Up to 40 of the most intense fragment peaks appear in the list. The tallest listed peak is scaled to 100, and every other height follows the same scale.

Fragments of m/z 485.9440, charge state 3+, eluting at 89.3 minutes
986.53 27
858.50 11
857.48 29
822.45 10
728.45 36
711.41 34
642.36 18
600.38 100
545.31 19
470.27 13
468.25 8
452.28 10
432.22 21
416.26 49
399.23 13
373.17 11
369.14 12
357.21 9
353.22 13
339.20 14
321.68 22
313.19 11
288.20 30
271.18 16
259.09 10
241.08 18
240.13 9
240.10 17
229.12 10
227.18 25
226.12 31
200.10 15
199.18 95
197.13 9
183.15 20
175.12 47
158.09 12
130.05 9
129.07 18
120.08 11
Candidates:
- LIGSVEEQLAQLR, probability 99%
Mods: none
Error: +0.6 ppm
Precursor neutral mass: 1454.810 Da
Interpreted peaks: 175.12 = y(1) | 288.20 = y(2) | 416.26 = y(3) | 600.38 = y(5) | 728.45 = y(6) | 857.48 = y(7) | 986.53 = y(8) | 227.18 = b(2) | 158.09 = y(1)-NH3 | 271.18 = y(2)-NH3 | 399.23 = y(3)-NH3 | 470.27 = y(4)-NH3 | 711.41 = y(6)-NH3 | 353.22 = b(4)-H2O | 452.28 = b(5)-H2O | 199.18 = a(2) | 200.10 = AQ internal | 229.12 = VE internal | 241.08 = EE-H2O internal | 259.09 = EE internal | 313.19 = QLA internal | 357.21 = IGSV internal | 373.17 = GSVE internal

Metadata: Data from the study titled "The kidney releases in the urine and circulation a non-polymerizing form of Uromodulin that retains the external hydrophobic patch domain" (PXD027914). Source species: Homo sapiens. The sample: material: urine; method: Orbitrap Exploris 480, FAIMS 3 compensation voltages, 180 min gradient. Digest: trypsin. Peptide fragmentation: HCD.